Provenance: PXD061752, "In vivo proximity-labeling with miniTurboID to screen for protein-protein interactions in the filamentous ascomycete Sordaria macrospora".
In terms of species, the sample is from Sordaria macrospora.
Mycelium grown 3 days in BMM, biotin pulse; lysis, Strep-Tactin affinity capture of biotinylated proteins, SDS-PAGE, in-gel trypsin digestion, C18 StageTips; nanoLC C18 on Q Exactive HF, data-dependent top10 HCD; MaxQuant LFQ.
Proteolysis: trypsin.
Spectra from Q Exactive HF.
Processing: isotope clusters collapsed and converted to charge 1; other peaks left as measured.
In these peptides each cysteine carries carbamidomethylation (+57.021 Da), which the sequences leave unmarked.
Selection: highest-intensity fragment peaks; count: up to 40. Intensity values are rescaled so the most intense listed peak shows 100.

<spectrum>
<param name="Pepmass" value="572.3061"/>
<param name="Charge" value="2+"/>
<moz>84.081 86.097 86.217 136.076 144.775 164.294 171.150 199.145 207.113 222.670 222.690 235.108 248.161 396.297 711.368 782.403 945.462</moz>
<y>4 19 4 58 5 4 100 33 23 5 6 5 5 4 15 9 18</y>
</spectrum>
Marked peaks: 171.150: a2, 136.076: immonium Y, 199.145: b2, 207.113: int YA-CO, 945.462: y9, 711.368: y7, 782.403: y8, 248.161: y2, 235.108: int YA, 84.081: immonium K-NH3
Rank 1: VVYAGSTAFTK - good
Molecular formula: C53H82N12O16; Monoisotopic mass: 1142.5972 Da; Precursor error: +0.4 ppm; Share of listed intensity explained: 85%; Bond coverage: 4 of 10; Protein match: Uncharacterized protein (SMACR_04420, A0A8S8ZRA8); Position in protein: 265-275; Taxon: Sordaria macrospora; Precursor neutral mass: 1142.598 Da; Order not shown by the fragments: G5-F9, T10-K11